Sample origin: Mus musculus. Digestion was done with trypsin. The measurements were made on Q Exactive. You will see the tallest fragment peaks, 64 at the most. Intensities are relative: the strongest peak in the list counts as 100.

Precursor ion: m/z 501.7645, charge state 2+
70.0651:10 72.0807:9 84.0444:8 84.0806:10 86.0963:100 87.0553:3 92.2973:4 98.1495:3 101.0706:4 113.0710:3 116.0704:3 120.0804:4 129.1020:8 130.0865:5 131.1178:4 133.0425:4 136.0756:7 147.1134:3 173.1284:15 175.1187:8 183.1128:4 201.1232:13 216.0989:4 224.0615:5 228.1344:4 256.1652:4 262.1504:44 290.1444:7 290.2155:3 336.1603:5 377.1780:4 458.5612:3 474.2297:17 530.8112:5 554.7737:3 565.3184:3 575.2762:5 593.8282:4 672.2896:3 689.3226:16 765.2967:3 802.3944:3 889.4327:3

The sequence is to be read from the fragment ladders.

Precursor m/z 501.7645 at 2+ works out to 1001.514 Da neutral mass.

With water plus a proton (19.018) as the starting point, the y ladder from the C-terminus reads:
y1 175.1187: +156.1009 = R
y2 262.1504: +87.0317 = S
y3 377.1780: +115.0276 = a gap consistent with D
y4 474.2297: +97.0517 = P
y5 575.2762: +101.0465 = T
y6 689.3226: +114.0464 = N
y7 802.3944: +113.0718 = L/I
y8 889.4327: +87.0383 = S
Remainder from the last y ion to MH+: 113.09 = L/I

What the steps support is LSLNTP[115.0276 Da]SR; they leave the rest open. L stands for leucine or isoleucine, which have the same mass.

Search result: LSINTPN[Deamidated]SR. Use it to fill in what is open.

N[Deamidated] weighs 115.027, for the gap of 115.0276.
Total: 1001.514 Da calculated, 1001.514 Da from the precursor.

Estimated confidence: 0.99
Peaks accounted for: {"175.1187": "y1", "262.1504": "y2", "377.1780": "y3", "474.2297": "y4", "575.2762": "y5", "689.3226": "y6", "802.3944": "y7", "889.4327": "y8", "201.1232": "b2", "672.2896": "y6-NH3", "336.1603": "y6-H2O 2+", "183.1128": "b2-H2O", "173.1284": "a2", "216.0989": "int(NT)", "228.1344": "int(IN)", "70.0651": "immonium P", "86.0963": "immonium L/I", "87.0553": "immonium N"}